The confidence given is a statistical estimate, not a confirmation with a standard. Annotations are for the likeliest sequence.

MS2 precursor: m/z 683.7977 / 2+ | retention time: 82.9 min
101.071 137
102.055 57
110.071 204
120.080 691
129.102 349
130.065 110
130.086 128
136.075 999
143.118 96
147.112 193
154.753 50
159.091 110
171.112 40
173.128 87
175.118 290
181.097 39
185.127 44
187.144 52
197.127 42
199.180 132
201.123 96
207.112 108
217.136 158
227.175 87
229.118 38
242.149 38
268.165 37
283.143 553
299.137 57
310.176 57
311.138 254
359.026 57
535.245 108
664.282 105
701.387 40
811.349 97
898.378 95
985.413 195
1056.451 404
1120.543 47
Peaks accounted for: 175.12 y1; 535.25 y3; 664.28 y4; 811.35 y5; 898.38 y6; 985.41 y7; 1056.45 y8; 311.14 b2; 283.14 a2; 102.06 imm E; 120.08 imm F; 136.08 imm Y; 159.09 imm W
Candidate peptides:
1. YFASSFEWC[Propionamide]R | very strong
Elemental formula: C64H83N15O17S; Precursor error: -0.3 ppm; Matched intensity: 61%; Cleavages seen: 7 of 9; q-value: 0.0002; Protein: F-box only protein 2 (FBXO2, Q9UK22); Residues: 168-177; Species: Homo sapiens; Measured neutral mass: 1365.581 Da

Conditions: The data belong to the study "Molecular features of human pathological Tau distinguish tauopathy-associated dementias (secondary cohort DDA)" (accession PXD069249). The sample was sourced from Homo sapiens. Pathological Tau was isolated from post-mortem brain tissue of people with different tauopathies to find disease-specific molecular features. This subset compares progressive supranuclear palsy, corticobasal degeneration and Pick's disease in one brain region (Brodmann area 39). Recorded for this sample: material: brain tissue, Brodmann area 39; extract: sarkosyl-insoluble fraction; clinical group: progressive supranuclear palsy. Digestion: trypsin. Fragmentation: HCD; instrument: Q Exactive HF.